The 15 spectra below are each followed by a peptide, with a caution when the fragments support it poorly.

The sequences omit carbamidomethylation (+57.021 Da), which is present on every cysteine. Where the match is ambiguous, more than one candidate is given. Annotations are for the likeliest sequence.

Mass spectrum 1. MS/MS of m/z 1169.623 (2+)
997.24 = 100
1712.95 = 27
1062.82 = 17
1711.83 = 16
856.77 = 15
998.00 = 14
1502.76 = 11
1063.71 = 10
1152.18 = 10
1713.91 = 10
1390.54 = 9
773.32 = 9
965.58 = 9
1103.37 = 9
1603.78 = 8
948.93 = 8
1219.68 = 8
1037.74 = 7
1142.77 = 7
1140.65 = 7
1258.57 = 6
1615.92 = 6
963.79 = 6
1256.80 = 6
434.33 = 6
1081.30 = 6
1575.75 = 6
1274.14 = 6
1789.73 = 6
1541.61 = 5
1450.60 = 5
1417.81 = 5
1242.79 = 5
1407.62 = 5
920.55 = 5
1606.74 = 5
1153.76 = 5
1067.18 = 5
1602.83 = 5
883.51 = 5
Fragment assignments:
856.77	y16++
997.24	y19++
1062.82	y20++
1711.83	y16
Candidate: VNMPPSPPGFSANPVIMLLDLK as its M+1 isotope (55%)

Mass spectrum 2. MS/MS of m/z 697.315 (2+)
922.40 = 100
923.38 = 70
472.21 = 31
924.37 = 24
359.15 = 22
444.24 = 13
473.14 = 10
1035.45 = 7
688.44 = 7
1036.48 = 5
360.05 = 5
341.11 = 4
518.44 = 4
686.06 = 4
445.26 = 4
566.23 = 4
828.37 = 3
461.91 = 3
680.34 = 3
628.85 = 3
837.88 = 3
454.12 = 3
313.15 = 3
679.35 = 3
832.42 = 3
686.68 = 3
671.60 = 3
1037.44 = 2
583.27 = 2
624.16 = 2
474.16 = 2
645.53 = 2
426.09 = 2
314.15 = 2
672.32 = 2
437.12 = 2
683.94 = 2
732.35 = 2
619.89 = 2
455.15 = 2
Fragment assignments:
341.11	b3-H2O
359.15	b3
360.05	b3 M+1
437.12	y3
444.24	a4
454.12	b4-H2O
472.21	b4
473.14	b4 M+1
518.44	y8++
566.23	y4
688.44	prec-H2O++
828.37	b7
922.40	y7
923.38	y7 M+1
1035.45	y8
1036.48	y8 M+1
Candidate: N[Deamidated]GWIPCVEFDR (70%)

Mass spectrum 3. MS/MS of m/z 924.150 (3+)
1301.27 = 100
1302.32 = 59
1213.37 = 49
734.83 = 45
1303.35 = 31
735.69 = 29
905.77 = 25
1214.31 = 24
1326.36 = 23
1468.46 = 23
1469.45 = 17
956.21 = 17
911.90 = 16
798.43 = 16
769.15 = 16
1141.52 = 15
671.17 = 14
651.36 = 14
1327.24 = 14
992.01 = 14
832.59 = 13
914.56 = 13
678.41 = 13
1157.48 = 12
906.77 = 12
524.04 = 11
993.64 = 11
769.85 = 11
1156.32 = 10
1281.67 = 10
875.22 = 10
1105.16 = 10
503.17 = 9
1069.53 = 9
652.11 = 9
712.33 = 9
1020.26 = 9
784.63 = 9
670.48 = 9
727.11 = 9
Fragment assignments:
651.36	y11++
678.41	b12++
734.83	b13++
832.59	b15++
992.01	y8
1105.16	y9
1301.27	y11
1302.32	y11 M+1
1468.46	b13
1469.45	b13 M+1
Candidate: KPQFLALQPFGQIPVLEDEDEDLK as its M+1 isotope (60%)

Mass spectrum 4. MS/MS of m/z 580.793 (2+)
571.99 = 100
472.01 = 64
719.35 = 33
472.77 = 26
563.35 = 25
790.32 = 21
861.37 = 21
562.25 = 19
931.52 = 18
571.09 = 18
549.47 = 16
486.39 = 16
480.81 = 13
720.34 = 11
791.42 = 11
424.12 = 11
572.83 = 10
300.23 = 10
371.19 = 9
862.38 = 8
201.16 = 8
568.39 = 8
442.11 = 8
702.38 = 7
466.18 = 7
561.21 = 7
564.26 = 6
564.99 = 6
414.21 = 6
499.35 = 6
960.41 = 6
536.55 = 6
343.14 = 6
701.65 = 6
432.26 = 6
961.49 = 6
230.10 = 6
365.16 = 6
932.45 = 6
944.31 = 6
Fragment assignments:
201.16	b2
300.23	b3
343.14	a4
371.19	b4
424.12	b5-H2O
432.26	y4
442.11	b5
472.01	y10-H2O++
480.81	y10++
499.35	b6
561.21	y5
571.99	prec-H2O++
702.38	y7-NH3
719.35	y7
720.34	y7 M+1
790.32	y8
791.42	y8 M+1
861.37	y9
862.38	y9 M+1
960.41	y10
Candidate: AEVAAGTEN[Deamidated]GLK (95%)
Protein's organism: Ceratopteris richardii
Order not shown by the fragments: A1-E2, N9-K12

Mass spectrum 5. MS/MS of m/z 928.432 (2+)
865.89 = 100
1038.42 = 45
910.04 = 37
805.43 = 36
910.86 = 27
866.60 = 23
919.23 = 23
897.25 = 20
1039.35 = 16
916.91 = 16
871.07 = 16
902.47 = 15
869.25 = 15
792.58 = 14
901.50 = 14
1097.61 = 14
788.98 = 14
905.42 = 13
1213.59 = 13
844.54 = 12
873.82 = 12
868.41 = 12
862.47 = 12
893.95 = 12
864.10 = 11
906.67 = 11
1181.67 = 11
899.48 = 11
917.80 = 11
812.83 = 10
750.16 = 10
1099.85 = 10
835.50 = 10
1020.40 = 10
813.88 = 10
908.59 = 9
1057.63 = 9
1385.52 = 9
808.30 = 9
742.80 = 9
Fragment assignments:
835.50	y7
905.42	b8
919.23	prec-H2O++
1020.40	b9
1097.61	y9
Candidate: DLQGNDDFDNFADIKK as its M+1 isotope (80%)

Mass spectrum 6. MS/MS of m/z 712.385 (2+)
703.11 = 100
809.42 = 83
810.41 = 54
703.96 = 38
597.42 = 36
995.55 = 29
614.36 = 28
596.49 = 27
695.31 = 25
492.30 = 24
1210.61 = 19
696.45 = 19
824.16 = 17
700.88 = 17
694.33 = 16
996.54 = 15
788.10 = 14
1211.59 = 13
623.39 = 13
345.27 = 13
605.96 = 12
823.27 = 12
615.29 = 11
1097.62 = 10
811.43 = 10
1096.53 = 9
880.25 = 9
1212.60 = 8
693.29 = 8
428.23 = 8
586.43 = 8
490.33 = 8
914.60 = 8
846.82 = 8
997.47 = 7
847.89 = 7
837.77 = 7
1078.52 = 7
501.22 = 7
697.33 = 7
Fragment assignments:
345.27	y3
428.23	b4
492.30	y4
586.43	a5
596.49	b5-H2O
597.42	b5-NH3
605.96	y10++
614.36	b5
615.29	b5 M+1
623.39	y5
693.29	y6-NH3
703.11	prec-H2O++
809.42	y7
810.41	y7 M+1
914.60	b8-NH3
995.55	y8
996.54	y8 M+1
1096.53	y9
1210.61	y10
1211.59	y10 M+1
Candidate: VLNTWVSMFGLR as its M+1 isotope (99%)
Protein's organism: Ceratopteris richardii
Order not shown by the fragments: V1-L2, V6-S7, G10-R12

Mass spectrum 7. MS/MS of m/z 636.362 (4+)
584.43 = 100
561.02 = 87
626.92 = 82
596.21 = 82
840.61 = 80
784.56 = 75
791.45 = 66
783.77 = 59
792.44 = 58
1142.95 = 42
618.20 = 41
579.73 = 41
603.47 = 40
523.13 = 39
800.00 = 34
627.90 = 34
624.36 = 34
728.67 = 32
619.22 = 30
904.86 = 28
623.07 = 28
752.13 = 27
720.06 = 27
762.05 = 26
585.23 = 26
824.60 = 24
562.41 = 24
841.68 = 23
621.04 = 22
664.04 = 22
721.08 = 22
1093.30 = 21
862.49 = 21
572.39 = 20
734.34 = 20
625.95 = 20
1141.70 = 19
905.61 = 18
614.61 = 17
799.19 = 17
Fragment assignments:
523.13	b15+++
561.02	b16+++
584.43	b17+++
603.47	b18+++
720.06	b13++
728.67	b21+++ or b7
734.34	y6
783.77	b15++
791.45	y7
799.19	b23+++
824.60	b8-H2O
840.61	b16++
862.49	y8
904.86	b18++
1141.70	b22++
Candidate: IGHLGHLNELQLLGALAGVEM[Oxidation]VLK as its M+1 isotope (90%)
Order not shown by the fragments: I1-L13, G14-A15, V19-V22

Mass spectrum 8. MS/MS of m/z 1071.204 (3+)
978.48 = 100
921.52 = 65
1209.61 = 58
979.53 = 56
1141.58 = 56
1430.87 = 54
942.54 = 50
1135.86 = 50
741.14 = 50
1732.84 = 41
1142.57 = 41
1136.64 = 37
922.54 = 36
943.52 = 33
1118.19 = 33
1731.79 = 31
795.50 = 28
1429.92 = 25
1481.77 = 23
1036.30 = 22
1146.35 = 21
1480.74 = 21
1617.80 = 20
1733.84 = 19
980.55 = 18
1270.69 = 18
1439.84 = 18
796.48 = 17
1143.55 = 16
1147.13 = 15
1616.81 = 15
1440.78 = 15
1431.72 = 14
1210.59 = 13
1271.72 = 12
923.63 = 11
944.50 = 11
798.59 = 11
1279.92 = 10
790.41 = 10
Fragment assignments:
741.14	y14++
795.50	b7
796.48	b7 M+1
798.59	y15++
921.52	y9
922.54	y9 M+1
942.54	b8
943.52	b8 M+1
978.48	y10
979.53	y10 M+1
1036.30	b18++
1135.86	y21++
1141.58	y11
1142.57	y11 M+1
1146.35	b20++
1270.69	y12 or b11-NH3
1279.92	b23-H2O++
1480.74	y14
1616.81	b14
1731.79	b15
Candidate: LIQPLTEFPM[Oxidation]TSELDPLEYGPSTSTITSK (90%)
Protein's organism: Ceratopteris richardii
Order not shown by the fragments: L1-E7, P9-L14, P16-E18, P21-K29

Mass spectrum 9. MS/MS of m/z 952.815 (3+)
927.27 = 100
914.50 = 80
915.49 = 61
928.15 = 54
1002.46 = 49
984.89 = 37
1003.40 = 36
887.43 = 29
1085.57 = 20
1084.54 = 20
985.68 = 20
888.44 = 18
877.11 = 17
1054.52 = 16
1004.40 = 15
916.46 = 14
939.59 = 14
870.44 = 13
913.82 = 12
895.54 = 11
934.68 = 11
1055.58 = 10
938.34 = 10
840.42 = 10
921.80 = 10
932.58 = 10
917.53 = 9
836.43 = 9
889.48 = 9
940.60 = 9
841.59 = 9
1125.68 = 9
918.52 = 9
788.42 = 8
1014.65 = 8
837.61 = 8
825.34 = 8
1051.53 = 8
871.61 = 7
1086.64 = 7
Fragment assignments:
788.42	b7
836.43	b15++
887.43	b8
888.44	b8 M+1
914.50	y9
927.27	y18++
984.89	y19++
1002.46	b9
1003.40	b9 M+1
1084.54	y11
Candidate: DSPNFNLVDPPIM[Oxidation]NTVAVPSGGWAAIR as its M+2 isotope (60%)

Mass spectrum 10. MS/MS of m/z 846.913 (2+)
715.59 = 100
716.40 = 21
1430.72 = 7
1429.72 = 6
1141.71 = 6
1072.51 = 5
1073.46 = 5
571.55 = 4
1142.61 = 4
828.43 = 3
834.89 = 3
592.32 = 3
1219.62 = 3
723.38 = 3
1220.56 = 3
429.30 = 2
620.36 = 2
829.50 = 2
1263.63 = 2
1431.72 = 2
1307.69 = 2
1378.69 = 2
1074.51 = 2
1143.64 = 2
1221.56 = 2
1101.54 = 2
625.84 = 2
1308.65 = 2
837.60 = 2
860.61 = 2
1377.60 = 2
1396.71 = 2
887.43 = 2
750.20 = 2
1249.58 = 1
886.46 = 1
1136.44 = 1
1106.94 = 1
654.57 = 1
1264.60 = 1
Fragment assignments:
429.30	y4
592.32	y5
620.36	b5
715.59	y12++
723.38	y6
1219.62	y10
1220.56	y10 M+1
1263.63	b10
1264.60	b10 M+1
1377.60	b11
1429.72	y12
Candidate: YVPLFGEYMYNPAK as its M+1 isotope (99%)
Order not shown by the fragments: Y1-V2, P3-L4, G6-Y8, P12-K14

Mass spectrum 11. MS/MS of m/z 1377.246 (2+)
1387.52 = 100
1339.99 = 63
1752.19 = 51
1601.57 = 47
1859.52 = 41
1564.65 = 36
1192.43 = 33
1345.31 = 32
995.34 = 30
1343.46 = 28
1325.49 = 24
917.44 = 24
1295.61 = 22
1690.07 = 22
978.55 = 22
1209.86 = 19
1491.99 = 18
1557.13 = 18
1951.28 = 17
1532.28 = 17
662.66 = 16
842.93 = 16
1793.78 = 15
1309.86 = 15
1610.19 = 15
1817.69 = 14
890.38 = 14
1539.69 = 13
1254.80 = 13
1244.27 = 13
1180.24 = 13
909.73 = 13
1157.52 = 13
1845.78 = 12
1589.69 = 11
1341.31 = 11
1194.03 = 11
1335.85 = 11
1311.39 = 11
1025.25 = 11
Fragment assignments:
917.44	b10
1192.43	b12
1690.07	y15
1793.78	b17
Candidate: IVGTGSFGVVFQAKCLETGETLAIKK (35%)

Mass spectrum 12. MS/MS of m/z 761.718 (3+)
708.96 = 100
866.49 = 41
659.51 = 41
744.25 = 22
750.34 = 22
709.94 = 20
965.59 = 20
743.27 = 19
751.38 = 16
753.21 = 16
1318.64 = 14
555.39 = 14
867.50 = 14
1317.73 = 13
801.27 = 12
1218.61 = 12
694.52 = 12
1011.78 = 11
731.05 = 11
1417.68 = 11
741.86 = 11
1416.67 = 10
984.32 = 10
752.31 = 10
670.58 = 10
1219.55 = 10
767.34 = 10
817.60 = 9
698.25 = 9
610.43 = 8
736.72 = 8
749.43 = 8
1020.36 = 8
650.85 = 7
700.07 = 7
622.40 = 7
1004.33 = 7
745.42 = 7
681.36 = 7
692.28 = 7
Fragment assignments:
555.39	y4
659.51	b12++
700.07	b13-H2O++
708.96	b13++
749.43	y6-H2O or b14-H2O++
767.34	y6
866.49	y7
867.50	y7 M+1
965.59	y8
1011.78	b18++
1218.61	b11
1219.55	b11 M+1
1317.73	b12
1416.67	b13
1417.68	b13 M+1
Candidate: LADTLASYGYYVVVPDFFNK as its M+1 isotope (90%)
Protein's organism: Ceratopteris richardii
Order not shown by the fragments: L1-Y11, P15-D16, N19-K20

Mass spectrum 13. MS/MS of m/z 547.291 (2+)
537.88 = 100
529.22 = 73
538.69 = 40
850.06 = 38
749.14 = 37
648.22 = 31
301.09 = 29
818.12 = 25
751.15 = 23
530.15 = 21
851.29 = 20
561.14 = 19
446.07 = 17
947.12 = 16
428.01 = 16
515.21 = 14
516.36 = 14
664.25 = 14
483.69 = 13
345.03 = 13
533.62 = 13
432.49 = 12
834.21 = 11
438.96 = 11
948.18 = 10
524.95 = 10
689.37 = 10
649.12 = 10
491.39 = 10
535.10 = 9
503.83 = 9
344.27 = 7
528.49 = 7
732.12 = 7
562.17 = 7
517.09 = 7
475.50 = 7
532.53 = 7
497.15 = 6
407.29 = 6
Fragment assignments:
345.03	b4 or y3
561.14	y5
562.17	y5 M+1
818.12	b9
Candidate: GSTVSVESAVR as its M+2 isotope (35%)

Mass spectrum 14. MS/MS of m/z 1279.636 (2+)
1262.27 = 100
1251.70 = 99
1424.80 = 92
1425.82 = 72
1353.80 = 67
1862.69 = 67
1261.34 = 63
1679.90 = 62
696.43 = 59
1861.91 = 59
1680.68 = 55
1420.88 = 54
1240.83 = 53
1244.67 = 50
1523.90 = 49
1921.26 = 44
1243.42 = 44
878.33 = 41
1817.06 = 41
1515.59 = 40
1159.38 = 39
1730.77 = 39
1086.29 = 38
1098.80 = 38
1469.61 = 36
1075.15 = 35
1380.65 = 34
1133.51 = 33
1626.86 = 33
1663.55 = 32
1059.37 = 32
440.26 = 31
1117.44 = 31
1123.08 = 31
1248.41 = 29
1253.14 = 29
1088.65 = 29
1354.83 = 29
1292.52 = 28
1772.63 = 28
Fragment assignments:
696.43	y6
1133.51	b11
1353.80	y12
1354.83	y12 M+1
1424.80	y13
1425.82	y13 M+1
1523.90	y14
1861.91	b18
Candidate: GEAGIVECAFVASQVTELPFFASK as its M+1 isotope (60%)

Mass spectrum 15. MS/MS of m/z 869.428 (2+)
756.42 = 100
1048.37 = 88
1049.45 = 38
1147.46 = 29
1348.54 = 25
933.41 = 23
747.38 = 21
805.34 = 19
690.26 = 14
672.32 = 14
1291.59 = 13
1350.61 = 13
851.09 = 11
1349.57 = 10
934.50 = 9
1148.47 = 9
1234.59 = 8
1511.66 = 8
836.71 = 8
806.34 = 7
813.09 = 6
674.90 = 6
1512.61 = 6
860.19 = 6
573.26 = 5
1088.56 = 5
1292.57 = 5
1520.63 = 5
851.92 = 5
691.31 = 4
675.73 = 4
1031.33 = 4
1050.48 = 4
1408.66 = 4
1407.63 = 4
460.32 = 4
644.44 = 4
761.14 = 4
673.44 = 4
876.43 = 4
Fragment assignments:
460.32	y4
573.26	b6-H2O
672.32	b7-H2O
673.44	b7-H2O M+1
674.90	y14++
690.26	b7
691.31	y6
747.38	y15-H2O++
756.42	y15++
805.34	y7 or b8
813.09	y16++
876.43	y8
933.41	y9 or b10
1031.33	y10-NH3
1048.37	y10
1049.45	y10 M+1
1147.46	y11
1148.47	y11 M+1
1234.59	y12
1291.59	y13
1292.57	y13 M+1
1348.54	y14
1349.57	y14 M+1
1407.63	b14
1408.66	b14 M+1
1511.66	y15
1512.61	y15 M+1
1520.63	b15
Candidate: IIYGGSVN[Deamidated]GANCAELAK (85%)
Protein's organism: Ceratopteris richardii
Order not shown by the fragments: N8-G9, A10-N11, C12-A13, A16-K17

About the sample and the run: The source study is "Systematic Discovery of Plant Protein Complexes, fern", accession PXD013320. Origin (species): Ceratopteris richardii. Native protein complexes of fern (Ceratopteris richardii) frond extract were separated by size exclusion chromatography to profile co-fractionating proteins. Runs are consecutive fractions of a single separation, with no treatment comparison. Protease used: trypsin. Measured on Orbitrap Fusion. MS2 resolution: low (0.5 m/z tolerance).